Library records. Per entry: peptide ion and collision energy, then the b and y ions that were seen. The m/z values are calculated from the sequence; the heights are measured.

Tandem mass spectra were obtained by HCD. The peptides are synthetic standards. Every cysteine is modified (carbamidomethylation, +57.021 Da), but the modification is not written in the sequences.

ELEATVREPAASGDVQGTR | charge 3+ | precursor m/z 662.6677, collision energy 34
175.119,1000 <y1>
243.134,200 <b2>
333.188,86 <y3>
372.177,108 <b3>
461.247,201 <y4>
560.315,306 <y5>
672.337,172 <y13(2+)>
675.342,92 <y6>
721.871,88 <y14(2+)>
732.363,176 <y7>
772.395,298 <y15(2+)>
807.913,562 <y16(2+)>
819.396,366 <y8>
872.435,667 <y17(2+)>
890.433,199 <y9>
961.470,106 <y10>
1058.522,188 <y11>

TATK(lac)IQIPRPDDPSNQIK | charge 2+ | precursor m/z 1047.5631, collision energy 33
147.113,125 <y1>
173.092,114 <b2>
260.197,129 <y2>
274.140,64 <b3>
388.255,71 <y3>
474.256,324 <b4>
502.298,74 <y4>
587.340,187 <b5>
589.330,51 <y5>
686.383,1000 <y6>
715.398,126 <b6>
801.410,86 <y7>
828.483,78 <b7>
1013.490,71 <y9>
1081.636,88 <b9>
1266.644,380 <y11>
1293.716,179 <b11>
1379.728,121 <y12>
1408.743,608 <b12>
1620.870,54 <y14>

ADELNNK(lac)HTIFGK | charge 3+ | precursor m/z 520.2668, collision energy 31
147.113,1000 <y1>
187.071,676 <b2>
204.134,546 <y2>
316.114,145 <b3>
351.203,379 <y3>
429.204,74 <b7(2+)>
451.758,28 <y7(2+)>
464.287,203 <y4>
508.780,134 <y8(2+)>
565.334,35 <y5>
565.801,366 <y9(2+)>
622.343,228 <y10(2+)>
686.865,121 <y11(2+)>
702.393,121 <y6>
744.378,438 <y12(2+)>
902.509,116 <y7>
1016.552,45 <y8>

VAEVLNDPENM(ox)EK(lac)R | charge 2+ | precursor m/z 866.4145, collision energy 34
171.113,419 <b2>
175.119,198 <y1>
300.155,1000 <b3>
375.235,105 <y2>
399.224,233 <b4>
496.229,81 <y7(2+)>
504.278,65 <y3>
651.313,45 <y4>
765.356,123 <y5>
781.362,42 <y12(2+)>
894.399,52 <y6>
991.451,981 <y7>
1106.478,168 <y8>
1220.521,335 <y9>
1333.605,228 <y10>
1432.674,40 <y11>

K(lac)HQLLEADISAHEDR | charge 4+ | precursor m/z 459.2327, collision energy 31
175.119,531 <y1>
233.624,107 <b3(2+)>
278.627,235 <y4(2+)>
290.146,150 <y2>
290.166,116 <b4(2+)>
314.146,62 <y5(2+)>
338.182,386 <b2>
346.708,18 <b5(2+)>
357.662,443 <y6(2+)>
374.205,95 <b9(3+)>
414.204,487 <y7(2+)>
419.188,170 <y3>
466.241,562 <b3>
471.717,320 <y8(2+)>
507.236,361 <y9(2+)>
556.247,356 <y4>
571.757,180 <y10(2+)>
579.325,1000 <b4>
627.284,243 <y5>
628.299,128 <y11(2+)>
692.409,202 <b5>
714.317,635 <y6>
748.871,17 <y13(2+)>
817.400,17 <y14(2+)>
821.452,74 <b6>
827.401,163 <y7>
942.428,77 <y8>
1013.465,25 <y9>
1142.507,30 <y10>